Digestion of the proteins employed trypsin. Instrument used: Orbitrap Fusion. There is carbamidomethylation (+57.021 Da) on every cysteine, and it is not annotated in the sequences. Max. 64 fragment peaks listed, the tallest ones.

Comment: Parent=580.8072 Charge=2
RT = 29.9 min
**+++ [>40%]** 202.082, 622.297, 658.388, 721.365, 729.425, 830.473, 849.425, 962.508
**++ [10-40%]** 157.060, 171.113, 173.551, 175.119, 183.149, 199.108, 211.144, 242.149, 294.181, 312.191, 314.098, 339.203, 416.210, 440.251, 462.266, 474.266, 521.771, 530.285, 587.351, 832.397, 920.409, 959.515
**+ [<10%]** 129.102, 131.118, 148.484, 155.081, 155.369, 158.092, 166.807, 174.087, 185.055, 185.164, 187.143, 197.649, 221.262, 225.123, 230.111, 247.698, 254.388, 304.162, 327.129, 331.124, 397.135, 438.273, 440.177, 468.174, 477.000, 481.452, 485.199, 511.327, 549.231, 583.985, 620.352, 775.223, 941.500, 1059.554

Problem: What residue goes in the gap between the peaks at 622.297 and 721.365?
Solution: Subtraction gives 99.068, which matches the residue mass of valine (V) (99.068).

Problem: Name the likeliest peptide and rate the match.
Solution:
- TPLQVCTSVR, probability 99%

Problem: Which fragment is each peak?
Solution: 158.092 (y_1-NH3); 171.113 (a_2); 175.119 (y_1); 183.149 (int PL-CO); 199.108 (b_2); 211.144 (int PL); 242.149 (int LQ); 294.181 (b_3-H2O); 312.191 (b_3); 339.203 (int PLQ); 416.210 (y_7-H2O^2); 438.273 (int PLQV); 440.251 (b_4); 462.266 (y_4); 521.771 (y_9-NH3^2); 530.285 (y_9^2); 622.297 (y_5); 721.365 (y_6); 832.397 (y_7-NH3); 849.425 (y_7); 962.508 (y_8); 1059.554 (y_9)
Probably mixed in: SNETAALGIER (2+), giving 202.082 (b_2); 304.162 (y_2); 331.124 (b_3); 474.266 (y_4); 587.351 (y_5); 658.388 (y_6); 729.425 (y_7); 830.473 (y_8); 959.515 (y_9)